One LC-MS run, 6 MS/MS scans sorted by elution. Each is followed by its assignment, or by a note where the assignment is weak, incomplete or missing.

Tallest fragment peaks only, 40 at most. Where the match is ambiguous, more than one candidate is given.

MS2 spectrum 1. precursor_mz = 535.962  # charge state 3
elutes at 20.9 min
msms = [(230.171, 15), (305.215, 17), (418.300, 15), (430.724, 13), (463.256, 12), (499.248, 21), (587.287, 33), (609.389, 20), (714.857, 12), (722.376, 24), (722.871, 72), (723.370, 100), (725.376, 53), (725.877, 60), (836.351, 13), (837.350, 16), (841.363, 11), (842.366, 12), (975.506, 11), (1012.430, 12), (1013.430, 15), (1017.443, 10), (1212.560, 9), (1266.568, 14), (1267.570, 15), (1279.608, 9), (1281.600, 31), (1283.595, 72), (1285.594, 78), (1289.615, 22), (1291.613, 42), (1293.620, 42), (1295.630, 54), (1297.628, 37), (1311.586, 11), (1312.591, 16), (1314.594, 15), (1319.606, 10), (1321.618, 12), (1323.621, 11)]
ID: [+304.2071]-LQAENDASK[+304.2071] + a sodium ion in place of a proton (+21.982 Da) (site open)
Chance of being right: 25%
Labelled peaks: {"609.389": "y3", "430.724": "y5(2+)", "418.300": "b1", "305.215": "tag ion"}

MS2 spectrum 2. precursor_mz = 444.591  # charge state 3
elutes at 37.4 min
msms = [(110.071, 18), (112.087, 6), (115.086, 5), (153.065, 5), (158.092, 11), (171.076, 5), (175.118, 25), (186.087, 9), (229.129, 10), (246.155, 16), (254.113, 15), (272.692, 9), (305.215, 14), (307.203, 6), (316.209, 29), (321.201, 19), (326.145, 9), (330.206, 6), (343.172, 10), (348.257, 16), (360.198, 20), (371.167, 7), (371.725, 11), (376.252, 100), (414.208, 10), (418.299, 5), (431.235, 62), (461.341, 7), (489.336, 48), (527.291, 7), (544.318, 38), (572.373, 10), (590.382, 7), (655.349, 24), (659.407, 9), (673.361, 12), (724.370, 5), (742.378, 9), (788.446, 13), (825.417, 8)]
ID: [+304.2071]-ALTS[-18.0106]ELANAR
Chance of being right: 85%
Labelled peaks: {"175.118": "y1", "246.155": "y2", "360.198": "y3", "431.235": "y4", "544.318": "y5", "673.361": "y6", "742.378": "y7", "376.252": "b1", "489.336": "b2", "590.382": "b3", "659.407": "b4", "788.446": "b5", "158.092": "y1-NH3", "229.129": "y2-NH3", "343.172": "y3-NH3", "414.208": "y4-NH3", "527.291": "y5-NH3", "655.349": "y6-H2O", "724.370": "y7-H2O", "825.417": "y8-H2O", "572.373": "b3-H2O", "348.257": "a1", "461.341": "a2", "153.065": "int(TS[-18.0106]-H2O)", "171.076": "int(TS[-18.0106])", "186.087": "int(AN)", "112.087": "imm R-NH3", "305.215": "tag ion"}

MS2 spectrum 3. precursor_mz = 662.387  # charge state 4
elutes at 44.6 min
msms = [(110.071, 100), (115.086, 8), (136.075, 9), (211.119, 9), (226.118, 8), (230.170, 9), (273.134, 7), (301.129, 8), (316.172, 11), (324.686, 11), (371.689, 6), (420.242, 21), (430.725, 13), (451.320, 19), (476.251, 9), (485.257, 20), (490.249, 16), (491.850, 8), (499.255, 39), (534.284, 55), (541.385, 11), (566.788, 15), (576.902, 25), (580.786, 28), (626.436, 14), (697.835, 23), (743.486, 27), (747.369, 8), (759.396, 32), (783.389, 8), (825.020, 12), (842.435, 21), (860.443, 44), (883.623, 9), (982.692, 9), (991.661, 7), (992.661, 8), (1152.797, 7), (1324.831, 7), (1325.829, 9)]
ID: [+304.2071]-DNPQTHYYAVAVVK[+304.2071]K[+304.2071] picked at isotope +1
Chance of being right: 99%
Labelled peaks: {"451.320": "y1", "883.623": "y2", "982.692": "y3", "491.850": "y3(2+)", "541.385": "y4(2+)", "1152.797": "y5", "576.902": "y5(2+)", "626.436": "y6(2+)", "743.486": "y8(2+)", "825.020": "y9(2+)", "420.242": "b1", "534.284": "b2", "759.396": "b4", "860.443": "b5", "499.255": "b6(2+)", "580.786": "b7(2+)", "697.835": "b9(2+)", "747.369": "b10(2+)", "842.435": "b5-H2O", "490.249": "b6-H2O(2+)", "226.118": "int(PQ)", "273.134": "int(HY-CO)", "301.129": "int(HY)", "110.071": "imm H", "136.075": "imm Y"}

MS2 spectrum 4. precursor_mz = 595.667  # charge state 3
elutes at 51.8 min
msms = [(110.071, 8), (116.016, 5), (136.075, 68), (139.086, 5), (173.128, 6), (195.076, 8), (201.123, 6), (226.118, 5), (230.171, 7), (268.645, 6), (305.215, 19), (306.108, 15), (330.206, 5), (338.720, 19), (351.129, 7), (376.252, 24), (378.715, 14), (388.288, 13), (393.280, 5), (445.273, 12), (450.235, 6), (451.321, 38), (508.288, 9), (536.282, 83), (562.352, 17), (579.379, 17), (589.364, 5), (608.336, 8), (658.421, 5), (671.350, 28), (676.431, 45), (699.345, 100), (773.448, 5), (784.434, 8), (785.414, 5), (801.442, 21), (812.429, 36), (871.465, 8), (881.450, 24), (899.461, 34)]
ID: unassigned

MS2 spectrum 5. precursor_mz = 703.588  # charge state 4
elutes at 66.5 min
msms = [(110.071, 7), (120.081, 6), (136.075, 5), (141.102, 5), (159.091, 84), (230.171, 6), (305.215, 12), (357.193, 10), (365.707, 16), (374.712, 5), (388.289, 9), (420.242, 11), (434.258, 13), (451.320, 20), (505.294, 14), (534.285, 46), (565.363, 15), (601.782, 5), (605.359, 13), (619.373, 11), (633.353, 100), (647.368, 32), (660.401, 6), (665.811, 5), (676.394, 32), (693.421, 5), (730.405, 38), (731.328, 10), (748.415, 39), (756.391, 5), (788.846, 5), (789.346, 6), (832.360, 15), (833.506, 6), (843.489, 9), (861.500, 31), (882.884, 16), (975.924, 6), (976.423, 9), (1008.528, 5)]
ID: [+304.2071]-DNLTLWTSDMQGDGEEQNK[+304.2071] + a sodium ion in place of a proton (+21.982 Da) (site open)
Chance of being right: 90%
Labelled peaks: {"451.320": "y1", "565.363": "y2", "693.421": "y3", "1008.528": "y6", "601.782": "y8(2+)", "665.811": "y9(2+)", "731.328": "y10(2+)", "788.846": "y11(2+)", "832.360": "y12(2+)", "882.884": "y13(2+)", "975.924": "y14(2+)", "420.242": "b1", "534.285": "b2", "647.368": "b3", "748.415": "b4", "861.500": "b5", "676.394": "y3-NH3", "730.405": "b4-H2O", "843.489": "b5-H2O", "619.373": "a3", "833.506": "a5", "159.091": "imm W", "305.215": "tag ion", "789.346": "y11(2+) iso1", "976.423": "y14(2+) iso1"}

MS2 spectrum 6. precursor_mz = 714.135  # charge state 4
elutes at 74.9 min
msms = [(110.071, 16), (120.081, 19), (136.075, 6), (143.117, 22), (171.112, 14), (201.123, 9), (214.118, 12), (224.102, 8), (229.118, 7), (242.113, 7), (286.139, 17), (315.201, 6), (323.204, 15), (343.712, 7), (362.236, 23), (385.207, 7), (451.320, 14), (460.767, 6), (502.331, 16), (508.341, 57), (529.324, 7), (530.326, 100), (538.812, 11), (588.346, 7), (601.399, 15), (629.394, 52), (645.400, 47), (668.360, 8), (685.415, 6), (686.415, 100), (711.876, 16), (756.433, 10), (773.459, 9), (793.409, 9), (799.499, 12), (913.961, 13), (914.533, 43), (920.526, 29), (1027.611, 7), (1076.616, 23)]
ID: [+304.2071]-GPAVGIDLGT[-18.0106]TYSC[+57.0215]VGVFQHGK[+304.2071]
Chance of being right: 45%
Next best: [+304.2071]-GPAVGIDLGTT[-18.0106]YSC[+57.0215]VGVFQHGK[+304.2071] (confidence 45%)
Labelled peaks, assuming the first: {"451.320": "y1", "508.341": "y2", "645.400": "y3", "323.204": "y3(2+)", "773.459": "y4", "920.526": "y5", "460.767": "y5(2+)", "1076.616": "y7", "538.812": "y7(2+)", "588.346": "y8(2+)", "668.360": "y9(2+)", "711.876": "y10(2+)", "793.409": "y11(2+)", "913.961": "y14(2+)", "362.236": "b1", "530.326": "b3", "629.394": "b4", "686.415": "b5", "799.499": "b6", "914.533": "b7", "1027.611": "b8", "756.433": "y4-NH3", "502.331": "a3", "601.399": "a4", "143.117": "int(AV-CO)", "171.112": "int(AV)", "201.123": "int(ID-CO)", "224.102": "int(GT[-18.0106]T-H2O)", "229.118": "int(ID)", "242.113": "int(GT[-18.0106]T)", "286.139": "int(GID)", "385.207": "int(VGID)", "110.071": "imm H", "120.081": "imm F", "136.075": "imm Y"}

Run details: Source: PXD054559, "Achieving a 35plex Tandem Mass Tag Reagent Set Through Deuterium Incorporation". Sample organism: Homo sapiens. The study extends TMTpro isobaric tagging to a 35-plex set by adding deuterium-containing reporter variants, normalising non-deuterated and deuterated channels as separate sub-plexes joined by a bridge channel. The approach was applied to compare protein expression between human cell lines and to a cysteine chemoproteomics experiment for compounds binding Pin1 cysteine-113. Enzyme used for proteolysis: trypsin. The peptide ions were fragmented by HCD.